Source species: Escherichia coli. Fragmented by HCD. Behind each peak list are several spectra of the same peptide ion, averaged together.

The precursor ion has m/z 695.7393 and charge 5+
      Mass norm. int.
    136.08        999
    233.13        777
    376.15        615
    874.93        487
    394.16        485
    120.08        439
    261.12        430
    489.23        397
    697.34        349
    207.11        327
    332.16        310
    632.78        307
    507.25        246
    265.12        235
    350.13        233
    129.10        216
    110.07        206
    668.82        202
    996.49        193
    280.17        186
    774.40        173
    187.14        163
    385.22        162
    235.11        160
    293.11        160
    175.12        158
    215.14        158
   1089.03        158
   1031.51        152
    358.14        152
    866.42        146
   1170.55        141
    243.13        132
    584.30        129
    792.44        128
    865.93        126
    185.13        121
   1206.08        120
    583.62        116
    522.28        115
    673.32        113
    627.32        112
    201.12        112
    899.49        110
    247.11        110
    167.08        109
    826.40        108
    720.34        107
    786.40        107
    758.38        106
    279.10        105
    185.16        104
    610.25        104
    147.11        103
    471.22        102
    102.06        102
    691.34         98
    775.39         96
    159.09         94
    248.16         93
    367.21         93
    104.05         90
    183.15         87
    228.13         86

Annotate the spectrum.
147.11,y1 +K
248.16,y2 +T
385.22,y3 +H
522.28,y4 +H
996.49,y8
826.40,y13^2
874.93,y14^2 +P
583.62,y14^3
1031.51,y17^2 +ALE
1089.03,y18^2 +D
1170.55,y19^2 +Y
1206.08,y20^2 +A
293.11,b2 +[Acetyl]-SY
394.16,b3 +T
507.25,b4 +L
129.10,y1-H2O
367.21,y3-H2O
865.93,y14-H2O^2
866.42,y14-NH3^2
376.15,b3-H2O
489.23,b4-H2O
673.32,b6-H2O
786.40,b7-H2O
102.06,a1
265.12,a2
185.13,internal AL
187.14,internal TL-CO
201.12,internal SL
207.11,internal YA-CO
215.14,internal TL
233.13,internal PY-CO
235.11,internal YA
243.13,internal LE
261.12,internal PY
279.10,internal YD
332.16,internal PYA
350.13,internal AYD
610.25,internal PYAYD
104.05,M immonium
110.07,H immonium
120.08,F immonium
136.08,Y immonium

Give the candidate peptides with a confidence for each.
1. [Acetyl]-SYTLPSLPYAYDALEPHFDKQTMEIHHTK	0.99

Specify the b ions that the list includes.
b2, b3 and b4.

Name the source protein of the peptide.
Superoxide dismutase [Mn] (sodA, P00448), residues 2 to 30.

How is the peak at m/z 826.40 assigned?
The signal at m/z 826.40 corresponds to y13^2, namely the last 13 residues (HFDKQTMEIHHTK), charge 2+.